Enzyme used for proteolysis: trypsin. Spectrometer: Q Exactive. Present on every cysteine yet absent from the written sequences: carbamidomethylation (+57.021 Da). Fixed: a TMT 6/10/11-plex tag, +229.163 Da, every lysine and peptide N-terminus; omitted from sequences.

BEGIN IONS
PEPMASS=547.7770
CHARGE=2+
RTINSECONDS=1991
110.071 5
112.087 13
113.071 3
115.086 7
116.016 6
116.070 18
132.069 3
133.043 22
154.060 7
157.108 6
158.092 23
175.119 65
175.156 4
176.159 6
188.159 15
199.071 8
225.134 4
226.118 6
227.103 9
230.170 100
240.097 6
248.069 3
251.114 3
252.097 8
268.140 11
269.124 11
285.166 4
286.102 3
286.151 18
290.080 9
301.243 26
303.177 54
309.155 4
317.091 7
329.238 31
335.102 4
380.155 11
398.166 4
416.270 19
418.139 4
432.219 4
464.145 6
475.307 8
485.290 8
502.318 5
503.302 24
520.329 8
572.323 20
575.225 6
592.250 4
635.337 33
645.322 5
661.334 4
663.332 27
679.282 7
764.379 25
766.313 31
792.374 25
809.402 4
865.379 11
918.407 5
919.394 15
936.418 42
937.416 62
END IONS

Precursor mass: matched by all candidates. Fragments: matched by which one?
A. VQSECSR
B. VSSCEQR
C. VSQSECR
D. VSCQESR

B
The b and y ion matches total 3 for A, 11 for B, 5 for C and 5 for D.

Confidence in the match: high
Assigned peaks:
112.09	immonium R-NH3
133.04	immonium C(cam)
157.11	y(1)-H2O
158.09	y(1)-NH3
175.12	y(1)
230.17	whole tag
248.07	internal SC
285.17	y(2)-H2O
286.15	y(2)-NH3
290.08	internal CE
301.24	a(1)
303.18	y(2)
317.09	internal SSC-H2O
329.24	b(1)
335.10	internal SSC
416.27	b(2)
418.14	internal CEQ
432.22	y(3)
464.15	internal SSCE
475.31	a(3)
485.29	b(3)-H2O
503.30	b(3)
575.23	y(4)-NH3
592.25	y(4)
635.34	a(4)
645.32	b(4)-H2O
663.33	b(4)
679.28	y(5)
764.38	a(5)
766.31	y(6)
792.37	b(5)